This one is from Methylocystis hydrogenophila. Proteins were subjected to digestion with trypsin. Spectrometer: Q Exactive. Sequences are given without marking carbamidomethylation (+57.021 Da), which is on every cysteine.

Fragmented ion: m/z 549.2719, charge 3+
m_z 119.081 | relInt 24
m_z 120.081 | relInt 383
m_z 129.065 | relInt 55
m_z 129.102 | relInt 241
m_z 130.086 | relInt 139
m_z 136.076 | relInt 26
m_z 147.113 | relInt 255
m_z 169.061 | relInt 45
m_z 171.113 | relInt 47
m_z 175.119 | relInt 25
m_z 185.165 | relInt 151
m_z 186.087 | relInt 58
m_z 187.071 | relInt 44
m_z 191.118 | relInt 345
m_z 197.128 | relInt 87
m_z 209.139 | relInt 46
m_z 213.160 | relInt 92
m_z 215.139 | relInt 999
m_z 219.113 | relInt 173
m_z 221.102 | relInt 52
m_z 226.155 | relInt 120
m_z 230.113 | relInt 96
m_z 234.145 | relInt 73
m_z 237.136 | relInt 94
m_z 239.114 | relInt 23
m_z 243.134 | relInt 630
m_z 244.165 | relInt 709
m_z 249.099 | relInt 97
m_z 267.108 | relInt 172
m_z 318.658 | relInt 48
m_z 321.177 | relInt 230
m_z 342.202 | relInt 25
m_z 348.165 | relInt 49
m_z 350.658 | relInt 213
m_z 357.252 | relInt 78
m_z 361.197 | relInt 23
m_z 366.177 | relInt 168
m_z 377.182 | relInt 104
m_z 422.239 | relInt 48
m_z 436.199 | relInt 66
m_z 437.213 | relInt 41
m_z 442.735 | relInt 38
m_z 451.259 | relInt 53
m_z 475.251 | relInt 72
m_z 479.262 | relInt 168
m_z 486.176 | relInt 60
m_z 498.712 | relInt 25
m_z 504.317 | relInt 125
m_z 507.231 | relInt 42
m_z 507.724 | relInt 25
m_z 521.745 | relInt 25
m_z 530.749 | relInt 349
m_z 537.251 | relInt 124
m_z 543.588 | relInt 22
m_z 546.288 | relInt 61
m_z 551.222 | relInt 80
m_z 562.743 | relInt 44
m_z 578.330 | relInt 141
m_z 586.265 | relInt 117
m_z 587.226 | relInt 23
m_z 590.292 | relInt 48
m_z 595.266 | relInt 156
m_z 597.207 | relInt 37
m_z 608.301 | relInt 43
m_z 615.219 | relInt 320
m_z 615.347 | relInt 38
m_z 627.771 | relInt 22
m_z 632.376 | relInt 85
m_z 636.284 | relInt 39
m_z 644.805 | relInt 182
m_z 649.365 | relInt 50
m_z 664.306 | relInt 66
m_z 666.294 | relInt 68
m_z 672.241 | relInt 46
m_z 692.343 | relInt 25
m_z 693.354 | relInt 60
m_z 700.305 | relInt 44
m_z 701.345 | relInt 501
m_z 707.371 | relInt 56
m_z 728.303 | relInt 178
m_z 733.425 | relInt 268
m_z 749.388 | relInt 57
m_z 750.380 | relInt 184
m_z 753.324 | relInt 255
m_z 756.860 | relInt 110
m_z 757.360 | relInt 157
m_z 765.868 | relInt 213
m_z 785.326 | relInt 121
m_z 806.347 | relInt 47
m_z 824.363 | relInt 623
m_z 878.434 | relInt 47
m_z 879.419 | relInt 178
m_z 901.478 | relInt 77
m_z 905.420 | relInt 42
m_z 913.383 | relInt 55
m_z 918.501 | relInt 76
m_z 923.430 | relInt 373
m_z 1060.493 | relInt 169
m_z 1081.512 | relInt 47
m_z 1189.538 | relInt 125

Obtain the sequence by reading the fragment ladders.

The 3+ precursor at m/z 549.2719 corresponds to a neutral mass of 1644.794 Da.

y-ion series, C-terminus onward, starting at 19.018 (water plus a proton):
y1 147.113: +128.095 = K
y2 244.165: +97.052 = P
y3 357.252: +113.087 = L/I
y4 504.317: +147.065 = F
y5 632.376: +128.059 = Q
y6 733.425: +101.049 = T
y8 918.501: +185.076 = perhaps A + N, or G + Q (order unknown)
End of the y ladder to MH+: 727.30 = residues not identified by this step

b-ion series, N-terminus onward, starting at 1.007 (a proton):
b ion 486.176: +485.169 = residues not identified by this step
b ion 615.219: +129.043 = E
b ion 728.303: +113.084 = L/I
b ion 785.326: +57.023 = G
b ion 913.383: +128.057 = Q

These singly charged ions give only part of the sequence: <485.169>ELGQTQFLPK. Any L could be I.

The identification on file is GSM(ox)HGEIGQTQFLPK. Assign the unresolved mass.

GSM(ox)HG accounts for the 485.169 gap (calc. 485.169).
Whole peptide: calculated 1644.793 Da, measured 1644.794.

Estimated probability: 0.99
Peak annotations:
ion	m/z
immonium F	120.081
y1-H2O	129.102
y1-NH3	130.086
y1	147.113
y2-H2O	226.155
y2	244.165
y3	357.252
int. TQF	377.182
y7-H2O++	422.239
int. HGEI	437.213
b5	486.176
b10-H2O++	498.712
y4	504.317
b10++	507.724
b6-CH4SO	551.222
b11-H2O++	562.743
a6	587.226
b6-H2O	597.207
b6	615.219
y5-NH3	615.347
y5	632.376
b7-CH4SO	664.306
a7	700.305
b7	728.303
y6	733.425
b8	785.326
y8-NH3	901.478
b9	913.383
y8	918.501
Further peaks fit a co-eluting peptide: LELVEHVASETDSSK (3+), giving y2 234.145, b2 243.134, y3 321.177, y5 537.251, y6 666.294, y7 753.324, y8 824.363, y9 923.430, y10 1060.493, y11 1189.538